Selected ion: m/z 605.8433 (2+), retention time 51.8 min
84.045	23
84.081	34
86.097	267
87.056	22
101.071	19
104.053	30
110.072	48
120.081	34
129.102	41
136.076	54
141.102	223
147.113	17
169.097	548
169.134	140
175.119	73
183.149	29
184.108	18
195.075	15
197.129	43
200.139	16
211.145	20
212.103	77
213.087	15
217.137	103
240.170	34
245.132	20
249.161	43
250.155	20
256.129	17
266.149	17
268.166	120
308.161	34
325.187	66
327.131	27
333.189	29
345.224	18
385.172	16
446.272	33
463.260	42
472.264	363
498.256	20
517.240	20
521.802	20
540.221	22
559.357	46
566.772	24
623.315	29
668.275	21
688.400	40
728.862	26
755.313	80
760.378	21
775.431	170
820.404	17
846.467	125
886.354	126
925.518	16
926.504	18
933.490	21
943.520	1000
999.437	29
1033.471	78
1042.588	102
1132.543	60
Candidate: APVPASELLASGV
Est. probability: 0.85
Could also be: none of these 0.15
Modifications: none
Formula: C54H91N13O18
Intensity explained: 60%
Bond coverage: 7 of 12
Organism: Homo sapiens
Observed mass: 1209.672 Da
Residues the ladder does not order: A1-P2, L9-V13
Annotation: 943.520 [y10+], 169.097 [b2+], 86.097 [imm L/I], 141.102 [a2+], 775.431 [y8+], 169.134 [internal PV-CO], 846.467 [y9+], 268.166 [b3+], 1042.588 [y11+], 559.357 [y6+], 197.129 [internal PV], 688.400 [y7+], 240.170 [a3+], 446.272 [y5+], 84.045 [imm E-H2O], 250.155 [b3-H2O+], 925.518 [y10-H2O+]

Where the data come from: Sample from Homo sapiens. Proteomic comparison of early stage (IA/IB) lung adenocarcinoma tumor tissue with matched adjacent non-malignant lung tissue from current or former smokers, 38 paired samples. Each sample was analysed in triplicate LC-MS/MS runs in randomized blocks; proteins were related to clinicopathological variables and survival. Recorded for this sample: material: lung tissue; clinical group: adjacent non-malignant lung tissue; method: nanoLC-MS/MS, Q Exactive Plus, data-dependent, label-free. MS/MS fragmentation: HCD.